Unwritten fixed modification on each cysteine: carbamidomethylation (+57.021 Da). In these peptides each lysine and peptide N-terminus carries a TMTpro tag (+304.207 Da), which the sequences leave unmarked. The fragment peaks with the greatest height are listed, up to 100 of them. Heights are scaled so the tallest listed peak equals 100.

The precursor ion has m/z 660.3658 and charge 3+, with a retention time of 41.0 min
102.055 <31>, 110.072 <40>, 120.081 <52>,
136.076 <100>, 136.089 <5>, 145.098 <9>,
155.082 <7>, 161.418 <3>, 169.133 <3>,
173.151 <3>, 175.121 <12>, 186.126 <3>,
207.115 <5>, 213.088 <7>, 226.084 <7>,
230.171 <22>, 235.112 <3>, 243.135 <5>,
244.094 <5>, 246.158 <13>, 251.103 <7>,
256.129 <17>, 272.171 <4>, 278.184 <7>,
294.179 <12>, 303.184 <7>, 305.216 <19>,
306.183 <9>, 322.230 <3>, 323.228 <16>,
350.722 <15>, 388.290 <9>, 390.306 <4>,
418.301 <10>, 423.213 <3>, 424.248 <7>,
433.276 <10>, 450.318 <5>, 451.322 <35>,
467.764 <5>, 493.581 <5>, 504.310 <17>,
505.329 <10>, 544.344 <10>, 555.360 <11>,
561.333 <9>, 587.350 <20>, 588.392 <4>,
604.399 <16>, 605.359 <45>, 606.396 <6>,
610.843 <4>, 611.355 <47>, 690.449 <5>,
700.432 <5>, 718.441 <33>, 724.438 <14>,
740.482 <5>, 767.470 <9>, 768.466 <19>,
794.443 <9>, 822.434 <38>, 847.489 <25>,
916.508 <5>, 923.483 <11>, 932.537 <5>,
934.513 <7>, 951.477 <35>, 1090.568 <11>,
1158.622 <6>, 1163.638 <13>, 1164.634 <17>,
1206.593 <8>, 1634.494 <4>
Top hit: QATLESSSFLCK
Certainty: 99%
Elemental formula: C74[13C]14H145N17[15N]4O27S
Intensity explained: 38%
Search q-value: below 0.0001
Source protein: Guanylate cyclase soluble subunit alpha-2 (Gucy1a2, F8VQK3)
Observed mass: 1978.076 Da
Labelled peaks:
mz,ion
102.055,immonium E
120.081,immonium F
305.216,tag ion
306.183,y2++
433.276,b1+
451.322,y1+
504.310,b2+
587.350,b3-H2O+
605.359,b3+
611.355,y2+
690.449,a4+
700.432,b4-H2O+
718.441,b4+
724.438,y3+
847.489,b5+
916.508,b6-H2O+
934.513,b6+
1090.568,b8-H2O+

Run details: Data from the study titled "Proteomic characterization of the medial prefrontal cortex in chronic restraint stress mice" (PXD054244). Species sampled: Mus musculus. The sample: material: medial prefrontal cortex. Peptides were produced with trypsin as the protease. The measurements were made on Orbitrap Fusion Lumos.